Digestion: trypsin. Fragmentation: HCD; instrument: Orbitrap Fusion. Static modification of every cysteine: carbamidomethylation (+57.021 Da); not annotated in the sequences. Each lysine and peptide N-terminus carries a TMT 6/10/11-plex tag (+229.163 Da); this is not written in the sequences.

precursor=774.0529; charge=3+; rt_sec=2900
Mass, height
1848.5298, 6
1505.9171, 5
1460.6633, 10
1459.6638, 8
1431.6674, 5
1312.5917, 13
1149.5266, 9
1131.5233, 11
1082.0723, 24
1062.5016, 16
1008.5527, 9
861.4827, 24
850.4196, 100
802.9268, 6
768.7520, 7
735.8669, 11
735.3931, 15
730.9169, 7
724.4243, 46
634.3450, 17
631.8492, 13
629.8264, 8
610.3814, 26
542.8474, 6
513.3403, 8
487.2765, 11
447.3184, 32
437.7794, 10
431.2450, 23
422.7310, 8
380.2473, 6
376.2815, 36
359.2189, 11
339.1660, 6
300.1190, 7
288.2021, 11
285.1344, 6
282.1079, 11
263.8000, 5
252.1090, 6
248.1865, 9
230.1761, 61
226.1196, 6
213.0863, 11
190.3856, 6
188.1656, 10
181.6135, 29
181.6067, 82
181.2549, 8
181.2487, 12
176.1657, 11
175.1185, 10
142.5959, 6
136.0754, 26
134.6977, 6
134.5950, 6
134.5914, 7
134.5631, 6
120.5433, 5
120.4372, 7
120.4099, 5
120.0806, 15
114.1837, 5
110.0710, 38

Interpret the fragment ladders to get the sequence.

Precursor m/z 774.0529, charge 3+, neutral mass 2319.137 Da.

y-ion series, C-terminus onward, starting at 19.018 (water plus a proton):
y1 376.2815: +357.2637 = K(+229.16)
y2 447.3184: +71.0369 = A
y3 610.3814: +163.0630 = Y
y4 724.4243: +114.0429 = N
y5 861.4827: +137.0584 = H
y6 1008.5527: +147.0700 = F
Interval from the last y ion to the full peptide (MH+): 1311.59 = an unassigned stretch

b fragments, read from the N-terminus, starting with one proton (1.007):
b1 359.2189: +358.2116 = E with the terminal +229.16
b ion 487.2765: +128.0576 = possibly Q, or A + G
b ion 634.3450: +147.0685 = F
b ion 735.3931: +101.0481 = T
b ion 850.4196: +115.0265 = D
b ion 1062.5016: +212.0820 = possibly D + P
b ion 1149.5266: +87.0250 = S
b ion 1312.5917: +163.0651 = Y
b ion 1459.6638: +147.0721 = F

Putting the steps together: E{128.0576}FTD{212.0820}SYFHNYAK. This is not a full sequence.

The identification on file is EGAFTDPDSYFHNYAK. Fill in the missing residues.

128.0576 = GA (calculated 128.059)
212.0820 = PD (calculated 212.080)
The peptide's calculated mass is 2319.121 Da.

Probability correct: 99%
Assignments:
110.0710 → immonium H
120.0806 → immonium F
136.0754 → immonium Y
213.0863 → int. DP
252.1090 → int. HN
282.1079 → int. PDS-H2O
285.1344 → int. FH
300.1190 → int. PDS
359.2189 → b1
376.2815 → y1
422.7310 → y5-NH3^2+
431.2450 → y5^2+
447.3184 → y2
487.2765 → b3
610.3814 → y3
629.8264 → y8^2+
634.3450 → b4
724.4243 → y4
735.3931 → b5
735.8669 → y10^2+
850.4196 → b6
861.4827 → y5
1008.5527 → y6
1062.5016 → b8
1131.5233 → b9-H2O
1149.5266 → b9
1312.5917 → b10
1431.6674 → a11
1459.6638 → b11
1460.6633 → b11 M+1